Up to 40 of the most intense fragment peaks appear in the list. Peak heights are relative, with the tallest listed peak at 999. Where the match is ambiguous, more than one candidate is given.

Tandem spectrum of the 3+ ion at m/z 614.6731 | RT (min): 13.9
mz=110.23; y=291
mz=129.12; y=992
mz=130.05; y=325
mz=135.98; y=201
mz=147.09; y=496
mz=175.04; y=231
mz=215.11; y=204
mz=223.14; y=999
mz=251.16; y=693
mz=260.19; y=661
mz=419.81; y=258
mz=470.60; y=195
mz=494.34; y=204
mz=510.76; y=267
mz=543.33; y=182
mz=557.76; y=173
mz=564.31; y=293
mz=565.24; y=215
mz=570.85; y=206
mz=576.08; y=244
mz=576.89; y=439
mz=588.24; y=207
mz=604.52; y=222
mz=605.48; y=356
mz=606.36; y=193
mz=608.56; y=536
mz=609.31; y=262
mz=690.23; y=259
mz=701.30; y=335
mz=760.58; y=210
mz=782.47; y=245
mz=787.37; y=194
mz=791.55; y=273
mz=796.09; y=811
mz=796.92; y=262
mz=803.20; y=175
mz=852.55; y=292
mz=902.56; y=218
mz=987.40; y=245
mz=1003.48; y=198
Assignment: HIAGGQHHTVILTTDLK as its M+1 isotope
Probability: 0.90
Modifications: none | Chemical formula: C81H133N25O24 | Share of listed intensity explained: 63% | Stretches of unproven order: G4-Q6, V10-D15
Fragment matches: [(129.12, "y1-H2O"), (147.09, "y1"), (223.14, "a2"), (251.16, "b2"), (260.19, "y2"), (419.81, "b8++"), (470.60, "b9++"), (510.76, "b10-H2O++"), (564.31, "b6"), (570.85, "y10++"), (608.56, "precursor-H2O+++"), (701.30, "b7"), (760.58, "y14++"), (782.47, "b15-H2O++"), (787.37, "y15-NH3++ or y15-H2O++"), (791.55, "b15++"), (796.09, "y15++"), (852.55, "y16++"), (902.56, "y8"), (1003.48, "y9")]

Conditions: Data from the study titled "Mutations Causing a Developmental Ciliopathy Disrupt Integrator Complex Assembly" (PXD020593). Organisms in this study: Drosophila melanogaster and Homo sapiens. The proteins were cleaved with trypsin. The instrument used was Orbitrap Fusion. Fragments were measured at unit resolution, so match them within 0.5 m/z.